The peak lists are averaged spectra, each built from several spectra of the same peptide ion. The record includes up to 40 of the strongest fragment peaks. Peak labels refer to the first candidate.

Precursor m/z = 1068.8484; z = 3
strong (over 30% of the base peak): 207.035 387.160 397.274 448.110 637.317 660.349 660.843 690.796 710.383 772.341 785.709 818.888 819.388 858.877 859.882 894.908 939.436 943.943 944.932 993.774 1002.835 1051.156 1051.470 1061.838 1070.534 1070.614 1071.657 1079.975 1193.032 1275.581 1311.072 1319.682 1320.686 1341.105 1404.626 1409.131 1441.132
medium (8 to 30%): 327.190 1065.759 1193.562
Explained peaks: y8-NH3++ (387.160) | b4+ (397.274) | y8-H2O+ (772.341) | y16++ (818.888) | y16++ M+1 (819.388) | y22++ (1193.032) | y25++ (1404.626)
Matches:
1. LLVAEMYNLGWDYPLHLGVTEAGEGEDGR | possible, 60%

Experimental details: Species sampled: Zea mays. Spectra were acquired by CID fragmentation.